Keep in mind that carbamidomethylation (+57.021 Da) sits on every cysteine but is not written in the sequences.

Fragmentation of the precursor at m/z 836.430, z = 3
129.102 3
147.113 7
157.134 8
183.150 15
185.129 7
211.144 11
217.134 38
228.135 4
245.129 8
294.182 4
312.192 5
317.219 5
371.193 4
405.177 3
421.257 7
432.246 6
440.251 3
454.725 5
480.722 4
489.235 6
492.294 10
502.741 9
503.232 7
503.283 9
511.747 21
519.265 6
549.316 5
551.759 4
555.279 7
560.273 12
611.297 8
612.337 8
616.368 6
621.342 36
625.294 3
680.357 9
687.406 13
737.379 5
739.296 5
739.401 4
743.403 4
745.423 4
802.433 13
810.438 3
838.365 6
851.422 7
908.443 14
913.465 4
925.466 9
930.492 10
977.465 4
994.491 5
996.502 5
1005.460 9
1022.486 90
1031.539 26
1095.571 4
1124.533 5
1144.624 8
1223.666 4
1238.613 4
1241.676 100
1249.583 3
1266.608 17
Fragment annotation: y(1) at 147.113, y(3) at 317.219, y(4) at 432.246, y(5) at 503.283, y(6) at 616.368, y(7) at 687.406, y(8) at 802.433, y(9) at 930.492, y(10) at 1031.539, y(11) at 1144.624, y(12) at 1241.676, y(12) 2+ at 621.342, y(14) 2+ at 743.403, b(2) at 185.129, b(4) at 421.257, b(5) at 492.294, b(6) at 549.316, b(7) at 680.357, b(8) at 737.379, b(9) at 851.422, b(10) at 908.443, b(10) 2+ at 454.725, b(11) at 1022.486, b(11) 2+ at 511.747, b(12) 2+ at 560.273, b(13) at 1266.608, y(1)-H2O at 129.102, y(9)-NH3 at 913.465, y(12)-H2O at 1223.666, y(12)-H2O 2+ at 612.337, b(11)-NH3 at 1005.460, b(11)-H2O 2+ at 502.741, b(11)-NH3 2+ at 503.232, b(12)-NH3 2+ at 551.759, b(13)-NH3 at 1249.583, b(13)-NH3 2+ at 625.294, b(20)-NH3 2+ at 994.491, a(2) at 157.134, a(13) at 1238.613, internal PL-CO at 183.150, internal PL at 211.144, internal PF-CO at 217.134, internal PF at 245.129, internal PLT-H2O at 294.182, internal PLT at 312.192, internal DALA at 371.193, internal PLTQ at 440.251, internal PLTQD at 555.279
ID: AIVHAGMGNGNPFPLTQDALADAVK, 99%
Modifications: none
Backbone bonds with an ion: 21 of 24
From protein: L-asparagine amidohydrolase (ansA, A0AA86AQI4)
Residues: 260-284
Species: Sulfurospirillum multivorans

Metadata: Species listed for the study: Sulfurospirillum multivorans and Sulfurospirillum cavolei NBRC 109482. Conditions of this sample: material: cells; extract: crude extract, short SDS gel cleanup. Digestion protease: trypsin. Fragmentation was carried out by HCD, with Orbitrap Fusion as the instrument.